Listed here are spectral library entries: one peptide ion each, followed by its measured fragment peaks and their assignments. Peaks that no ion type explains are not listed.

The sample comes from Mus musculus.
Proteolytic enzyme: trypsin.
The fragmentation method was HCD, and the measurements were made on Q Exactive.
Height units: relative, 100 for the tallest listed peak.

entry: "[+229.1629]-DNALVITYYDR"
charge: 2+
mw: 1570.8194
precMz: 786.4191
mz: [112.087,136.076,157.109,158.093,175.119,197.128,213.160,215.139,230.170,237.124,251.103,265.119,273.119,279.097,290.146,299.172,345.197,398.241,431.245,436.183,453.209,459.240,502.283,530.278,599.246,615.367,616.273,626.336,643.362,714.436,717.321,724.417,742.430,777.411,777.909,778.404,830.407,855.514,929.475,938.552,956.559,1042.557,1043.557,1113.594,1227.637]
height: [10,39,3,17,100,4,3,5,46,7,3,6,10,4,5,4,34,4,9,10,3,23,20,44,4,15,6,3,71,7,6,1,50,2,3,4,8,16,8,10,6,4,6,2,12]
assignment: ["Imm-R-NH3","Imm-Y","y1-H2O+","y1-NH3+","y1+","int IT-H2O","int LV","int IT","cleaved tag","int TY-CO","int YD-CO","int TY","y2-NH3+","int YD","y2+","int NAL","b1+","int NALV","a2+","y3-NH3+","y3+","b2+","a3+","b3+","y4-NH3+","a4+","y4+","b4-NH3+","b4+","a5+","y5+","b5-H2O+","b5+","parent-H2O++","parent-NH3++","parent-NH3++ 13C","y6+","b6+","y7+","b7-H2O+","b7+","y8+","y8+ 13C","y9+","y10+"]
Assignment confidence: confident

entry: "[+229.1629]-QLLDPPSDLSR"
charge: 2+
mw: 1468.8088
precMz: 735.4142
mz: [112.087,157.109,158.093,167.082,175.119,185.092,201.124,213.087,230.170,245.124,262.151,282.108,282.145,300.119,330.234,357.225,358.229,375.235,397.172,413.203,443.319,471.313,473.237,490.263,510.257,556.403,559.282,577.294,584.397,657.322,674.349,682.396,699.424,753.390,771.400]
height: [4,2,7,2,29,2,1,1,56,4,4,2,3,5,19,4,58,36,15,1,8,30,1,3,4,3,2,3,16,1,4,4,83,12,100]
assignment: ["Imm-R-NH3","y1-H2O+","y1-NH3+","int PS-H2O","y1+","int PS","int LS","int DP","cleaved tag","y2-NH3+","y2+","int PSD-H2O","int PPS","int PSD","a1+","y3-H2O+","b1+","y3+","int DPPS","int PSDL","a2+","b2+","y4-NH3+","y4+","int PPSDL","a3+","y5-H2O+","y5+","b3+","y6-NH3+","y6+","b4-NH3+","b4+","y7-H2O+","y7+"]
Assignment confidence: confident

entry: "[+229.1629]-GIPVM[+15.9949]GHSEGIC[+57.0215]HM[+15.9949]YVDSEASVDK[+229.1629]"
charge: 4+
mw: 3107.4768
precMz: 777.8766
mz: [110.072,133.043,136.076,217.082,230.170,283.111,287.192,298.099,311.105,372.280,376.276,400.276,469.258,491.303,497.330,503.769,512.777,540.933,568.289,568.400,577.296,589.943,590.371,596.397,596.802,605.808,662.351,677.402,679.432,715.660,736.456,742.364,743.431,748.441,800.451,859.470,877.482,964.513,1079.539]
height: [92,6,9,2,48,6,10,3,3,15,100,52,9,58,3,3,8,14,6,12,8,20,19,33,3,18,17,33,6,3,14,19,8,22,8,3,5,11,8]
assignment: ["Imm-H","Imm-C(cam)","Imm-Y","int SE","cleaved tag","int M[+15.9949]Y-CO","b1+","int C[+57.0215]H","int M[+15.9949]Y","a2+","y1+","b2+","b7++","y2+","b3+","b8-H2O++","b8++","b13+++","b9-H2O++","a4+","b9++","b14+++","y3+","b4+","b10-H2O++","b10++","b11++","y4+","b5-CH4SO+","b17+++","b6-CH4SO+","b12++","b5+","y5+","b6+","y6-H2O+","y6+","y7+","y8+"]
Assignment confidence: confident

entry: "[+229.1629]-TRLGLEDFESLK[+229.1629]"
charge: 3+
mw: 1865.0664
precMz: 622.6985
mz: [102.056,112.087,120.081,173.129,201.123,227.067,230.170,235.108,243.134,244.163,245.077,249.124,263.103,277.118,329.215,331.217,359.249,376.276,450.279,470.293,489.360,498.787,507.793,558.383,576.392,581.325,583.376,617.026,640.398,645.847,680.358,687.423,689.364,705.433,753.482,852.503,882.523,967.534,997.552,1014.576,1290.682,1360.706]
height: [16,3,55,9,3,3,77,8,2,8,3,2,2,2,3,2,3,83,19,10,28,6,100,2,46,11,8,6,41,19,6,6,7,15,12,28,3,4,17,21,2,2]
assignment: ["Imm-E","Imm-R-NH3","Imm-F","int SL-CO","int SL","int ED-H2O","cleaved tag","int DF-CO","int LE","b2++","int ED","int FE-CO","int DF","int FE","b4++","b1+","y1-NH3+","y1+","b6++","b2-NH3+","y2+","b7-H2O++","b7++","y3-H2O+","y3+","b8++","b3-NH3+","parent-NH3+++","b4-NH3+","b9++","b10-H2O++","y4-H2O+","b10++","y4+","b5-NH3+","y5+","b6-NH3+","y6+","b7-NH3+","b7+","b9+","b10-NH3+"]
Assignment confidence: confident